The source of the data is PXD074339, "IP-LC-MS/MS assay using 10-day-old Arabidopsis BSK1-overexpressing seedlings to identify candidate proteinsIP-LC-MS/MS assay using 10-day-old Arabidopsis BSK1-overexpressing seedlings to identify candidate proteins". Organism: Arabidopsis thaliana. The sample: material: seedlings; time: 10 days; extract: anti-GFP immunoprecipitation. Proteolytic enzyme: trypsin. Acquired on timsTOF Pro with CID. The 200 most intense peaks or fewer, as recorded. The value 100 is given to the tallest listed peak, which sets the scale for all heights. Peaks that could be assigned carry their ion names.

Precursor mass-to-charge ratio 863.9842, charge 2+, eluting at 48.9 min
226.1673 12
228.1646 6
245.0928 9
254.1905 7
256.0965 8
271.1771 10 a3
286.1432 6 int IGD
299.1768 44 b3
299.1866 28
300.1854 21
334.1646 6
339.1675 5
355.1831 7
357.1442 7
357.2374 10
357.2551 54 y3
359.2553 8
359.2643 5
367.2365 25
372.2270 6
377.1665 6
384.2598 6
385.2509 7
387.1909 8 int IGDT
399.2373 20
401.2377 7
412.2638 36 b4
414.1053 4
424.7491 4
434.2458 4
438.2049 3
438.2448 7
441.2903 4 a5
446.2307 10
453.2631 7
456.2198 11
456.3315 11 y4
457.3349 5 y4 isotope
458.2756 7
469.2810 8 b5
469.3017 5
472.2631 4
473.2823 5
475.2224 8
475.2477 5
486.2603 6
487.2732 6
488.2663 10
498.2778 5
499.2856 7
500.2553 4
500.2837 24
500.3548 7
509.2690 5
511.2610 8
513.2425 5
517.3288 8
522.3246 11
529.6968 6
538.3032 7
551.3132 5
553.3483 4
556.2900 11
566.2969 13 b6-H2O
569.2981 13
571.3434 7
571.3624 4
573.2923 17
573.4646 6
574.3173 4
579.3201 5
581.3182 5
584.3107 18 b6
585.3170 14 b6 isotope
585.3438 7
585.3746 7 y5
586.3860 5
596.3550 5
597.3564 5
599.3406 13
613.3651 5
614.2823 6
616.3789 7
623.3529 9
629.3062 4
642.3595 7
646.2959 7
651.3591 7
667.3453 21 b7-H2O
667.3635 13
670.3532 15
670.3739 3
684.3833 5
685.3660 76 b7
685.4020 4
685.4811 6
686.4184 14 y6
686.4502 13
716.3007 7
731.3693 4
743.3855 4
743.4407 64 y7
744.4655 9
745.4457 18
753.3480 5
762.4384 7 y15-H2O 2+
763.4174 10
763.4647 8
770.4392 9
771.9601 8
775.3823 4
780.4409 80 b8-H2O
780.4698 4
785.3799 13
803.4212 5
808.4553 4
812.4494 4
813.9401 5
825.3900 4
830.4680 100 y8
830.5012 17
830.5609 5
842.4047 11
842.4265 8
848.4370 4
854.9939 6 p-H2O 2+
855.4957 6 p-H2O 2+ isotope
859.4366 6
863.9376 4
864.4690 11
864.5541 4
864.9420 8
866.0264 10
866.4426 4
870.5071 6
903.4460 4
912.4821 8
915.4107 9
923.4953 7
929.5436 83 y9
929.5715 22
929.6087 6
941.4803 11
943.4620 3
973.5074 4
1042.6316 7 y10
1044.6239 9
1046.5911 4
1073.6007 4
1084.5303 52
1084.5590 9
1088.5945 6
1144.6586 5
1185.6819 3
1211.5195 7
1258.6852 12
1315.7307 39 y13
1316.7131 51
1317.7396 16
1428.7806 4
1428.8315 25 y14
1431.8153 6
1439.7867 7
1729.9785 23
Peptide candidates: {"[Carbamidomethyl]-GAIIGDTIVSGTEVPIK": "75%"}
Neutral mass: 1725.954 Da